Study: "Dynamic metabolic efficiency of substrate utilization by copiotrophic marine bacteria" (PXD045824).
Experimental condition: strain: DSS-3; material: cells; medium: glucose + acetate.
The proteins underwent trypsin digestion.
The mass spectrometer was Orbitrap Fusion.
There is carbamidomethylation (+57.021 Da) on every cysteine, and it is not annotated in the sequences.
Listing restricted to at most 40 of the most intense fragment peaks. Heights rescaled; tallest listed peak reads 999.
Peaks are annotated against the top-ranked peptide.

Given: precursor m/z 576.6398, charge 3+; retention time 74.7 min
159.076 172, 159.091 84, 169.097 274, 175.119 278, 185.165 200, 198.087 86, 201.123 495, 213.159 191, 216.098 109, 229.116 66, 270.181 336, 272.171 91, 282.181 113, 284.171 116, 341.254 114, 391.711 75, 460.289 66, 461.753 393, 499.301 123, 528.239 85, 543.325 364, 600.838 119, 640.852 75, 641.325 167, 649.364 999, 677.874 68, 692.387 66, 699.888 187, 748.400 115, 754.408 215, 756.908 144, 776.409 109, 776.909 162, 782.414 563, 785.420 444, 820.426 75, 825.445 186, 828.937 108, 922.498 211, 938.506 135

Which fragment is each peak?
159.076 b_2; 175.119 y_1; 185.165 int. VI-CO; 198.087 b_3-H2O; 201.123 int. EV-CO; 213.159 int. VI; 216.098 b_3; 229.116 int. EV; 460.289 y_4; 528.239 b_6; 543.325 y_9++; 600.838 y_10++; 640.852 y_11-NH3++; 649.364 y_11++; 699.888 y_12++; 748.400 y_13-NH3++; 756.908 y_13++; 776.409 y_14-H2O++; 776.909 y_14-NH3++; 785.420 y_14++; 820.426 y_15-NH3++; 828.937 y_15++

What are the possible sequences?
{"ASGNTPDQLREVITAR": 0.99}

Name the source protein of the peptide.
Polysaccharide biosynthesis/export protein (SPO1756, Q5LSL1, Ruegeria pomeroyi), residues 133 to 148.

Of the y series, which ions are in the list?
y1, y4, y9, y10, y11, y12, y13, y14 and y15.

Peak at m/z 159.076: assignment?
The peak at m/z 159.076 is the ion b_2, which here means the first 2 residues (AS), charge 1+.

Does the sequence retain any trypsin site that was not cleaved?
The missed-cleavage count is 1, with no cut after R10.